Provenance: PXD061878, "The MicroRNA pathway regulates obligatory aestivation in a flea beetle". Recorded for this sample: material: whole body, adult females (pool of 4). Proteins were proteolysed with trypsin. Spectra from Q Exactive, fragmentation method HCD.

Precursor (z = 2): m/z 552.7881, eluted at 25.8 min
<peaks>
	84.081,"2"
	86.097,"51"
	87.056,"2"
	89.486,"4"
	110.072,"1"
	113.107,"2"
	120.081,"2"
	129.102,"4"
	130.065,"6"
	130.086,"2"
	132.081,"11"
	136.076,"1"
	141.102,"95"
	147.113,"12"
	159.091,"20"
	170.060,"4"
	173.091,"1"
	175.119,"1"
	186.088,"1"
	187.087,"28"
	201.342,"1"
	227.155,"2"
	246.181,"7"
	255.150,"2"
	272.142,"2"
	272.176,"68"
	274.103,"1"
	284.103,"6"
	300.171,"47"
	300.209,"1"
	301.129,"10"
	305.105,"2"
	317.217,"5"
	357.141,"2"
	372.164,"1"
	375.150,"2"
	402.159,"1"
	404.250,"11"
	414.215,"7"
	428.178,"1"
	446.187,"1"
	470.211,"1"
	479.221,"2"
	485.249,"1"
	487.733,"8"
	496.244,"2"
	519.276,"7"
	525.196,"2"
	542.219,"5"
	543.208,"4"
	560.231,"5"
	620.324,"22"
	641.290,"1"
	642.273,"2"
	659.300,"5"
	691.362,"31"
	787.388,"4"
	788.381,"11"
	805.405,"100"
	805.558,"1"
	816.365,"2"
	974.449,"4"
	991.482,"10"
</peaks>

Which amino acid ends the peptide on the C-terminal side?
Lysine (K).

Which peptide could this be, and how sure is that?
LWNATDSAVK (0.99)

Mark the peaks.
immonium K-NH3 84.081, immonium L/I 86.097, immonium N 87.056, y1-H2O 129.102, y1-NH3 130.086, y1 147.113, immonium W 159.091, internal AT 173.091, internal NA 186.088, y2 246.181, a2 272.176, internal DSA 274.103, b2 300.171, internal WN 301.129, y3 317.217, internal WNA 372.164, internal ATDS 375.150, internal NATD 402.159, y4 404.250, b3 414.215, b4 485.249, y9-NH3++ 487.733, y9++ 496.244, y5 519.276, y6 620.324, y7 691.362, y8-H2O 787.388, y8-NH3 788.381, y8 805.405, y9-NH3 974.449, y9 991.482

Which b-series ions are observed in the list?
b2, b3 and b4.

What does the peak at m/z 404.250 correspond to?
The peak at m/z 404.250 is assigned to y4, which represents the last 4 residues (SAVK), charge 1+.